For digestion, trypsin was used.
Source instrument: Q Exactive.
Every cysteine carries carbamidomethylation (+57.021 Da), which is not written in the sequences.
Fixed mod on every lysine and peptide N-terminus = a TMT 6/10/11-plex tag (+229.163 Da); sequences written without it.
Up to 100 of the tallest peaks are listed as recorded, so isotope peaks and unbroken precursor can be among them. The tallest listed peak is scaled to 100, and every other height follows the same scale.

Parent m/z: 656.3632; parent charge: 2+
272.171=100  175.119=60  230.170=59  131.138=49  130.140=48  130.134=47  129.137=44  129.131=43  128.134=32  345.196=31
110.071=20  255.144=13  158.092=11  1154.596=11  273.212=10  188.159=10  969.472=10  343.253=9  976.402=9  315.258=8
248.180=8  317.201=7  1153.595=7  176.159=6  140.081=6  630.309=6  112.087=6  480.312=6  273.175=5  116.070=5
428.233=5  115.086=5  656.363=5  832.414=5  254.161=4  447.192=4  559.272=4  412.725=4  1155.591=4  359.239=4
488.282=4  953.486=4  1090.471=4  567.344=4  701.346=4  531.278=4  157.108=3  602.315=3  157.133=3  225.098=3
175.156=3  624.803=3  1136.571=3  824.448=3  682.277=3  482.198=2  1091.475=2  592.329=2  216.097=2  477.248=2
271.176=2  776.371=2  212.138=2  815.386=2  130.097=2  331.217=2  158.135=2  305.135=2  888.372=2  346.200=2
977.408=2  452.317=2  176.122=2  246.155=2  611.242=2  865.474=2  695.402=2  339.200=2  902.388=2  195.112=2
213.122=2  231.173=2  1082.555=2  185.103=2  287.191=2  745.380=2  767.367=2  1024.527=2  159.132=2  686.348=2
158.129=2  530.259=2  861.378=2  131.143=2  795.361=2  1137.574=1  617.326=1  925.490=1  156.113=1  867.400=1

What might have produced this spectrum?
* IHSQEEALR (secure, 99%)

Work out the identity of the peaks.
y1: 175.119
intact tag: 230.170
reporter ion: 131.138
reporter ion: 130.140
reporter ion: 130.134
reporter ion: 129.137
reporter ion: 129.131
reporter ion: 128.134
Imm-H: 110.071
y1-NH3: 158.092
y8: 969.472
b1: 343.253
a1: 315.258
Imm-R-NH3: 112.087
b2: 480.312
prec++: 656.363
y7: 832.414
b5++: 412.725
y3: 359.239
y4: 488.282
b6: 953.486
b3: 567.344
y1-H2O: 157.108
b5: 824.448
internal HSQE: 482.198
b6++: 477.248
y2-NH3: 271.176
y7-NH3: 815.386
a2: 452.317
y1 iso1: 176.122
b4: 695.402
b4-H2O++: 339.200
intact tag iso1: 231.173
y6: 745.380
b7: 1024.527
reporter ion: 131.143
y5: 617.326
a6: 925.490

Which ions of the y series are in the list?
y1, y3, y4, y5, y6, y7 and y8.

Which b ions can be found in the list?
b1, b2, b3, b4, b5, b6 and b7.